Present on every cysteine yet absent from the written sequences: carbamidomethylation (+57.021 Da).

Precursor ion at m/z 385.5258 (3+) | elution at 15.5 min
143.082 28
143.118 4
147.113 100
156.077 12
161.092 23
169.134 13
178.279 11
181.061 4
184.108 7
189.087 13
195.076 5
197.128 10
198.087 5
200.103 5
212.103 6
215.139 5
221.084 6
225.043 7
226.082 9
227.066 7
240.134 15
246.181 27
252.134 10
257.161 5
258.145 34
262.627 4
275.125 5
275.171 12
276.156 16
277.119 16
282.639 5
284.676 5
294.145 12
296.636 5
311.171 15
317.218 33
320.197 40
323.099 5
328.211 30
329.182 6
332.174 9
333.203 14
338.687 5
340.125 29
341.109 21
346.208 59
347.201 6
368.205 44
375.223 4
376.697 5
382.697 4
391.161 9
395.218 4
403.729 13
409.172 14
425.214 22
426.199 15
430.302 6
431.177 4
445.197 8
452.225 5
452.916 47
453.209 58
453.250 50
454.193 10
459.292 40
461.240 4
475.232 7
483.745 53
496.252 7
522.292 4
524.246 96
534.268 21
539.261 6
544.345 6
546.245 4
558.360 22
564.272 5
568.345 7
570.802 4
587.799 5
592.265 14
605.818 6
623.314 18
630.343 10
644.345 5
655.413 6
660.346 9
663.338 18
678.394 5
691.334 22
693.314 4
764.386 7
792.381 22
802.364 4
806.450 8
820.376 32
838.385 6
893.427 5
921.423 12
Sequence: STCQRFVEK (prob. 99%)
Modifications: only the fixed ones | Bonds covered: 8 of 8 | Measured neutral mass: 1153.556 Da
Marked peaks: 147.11: y1, 161.09: a2, 189.09: b2, 258.15: y2-H2O, 276.16: y2, 375.22: y3, 395.22: y6-NH3(2+), 403.73: y6(2+), 475.23: y7-NH3(2+), 483.75: y7(2+), 522.29: y4, 534.27: y8(2+), 678.39: y5, 806.45: y6
Probable co-eluting peptide: NPVIAQK (2+, m/z 385.23): 212.10: b2, 275.17: y2, 311.17: b3, 346.21: y3, 459.29: y4, 558.36: y5, 655.41: y6

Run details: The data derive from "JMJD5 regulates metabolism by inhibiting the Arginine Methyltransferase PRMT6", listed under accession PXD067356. Organisms in this study: Homo sapiens and Mus musculus. The study asks how the dioxygenase JMJD5 acts on its targets and identifies arginine hydroxylation of ISY1, which then inhibits PRMT6. These runs analyse ISY1 in the presence of wild-type or catalytically dead JMJD5, in triplicate, presumably to detect the JMJD5-dependent hydroxylation. Sample conditions: genotype: JMJD5 catalytically dead mutant. Enzyme used for proteolysis: trypsin. The spectra come from Orbitrap Fusion Lumos, and fragmentation was by HCD.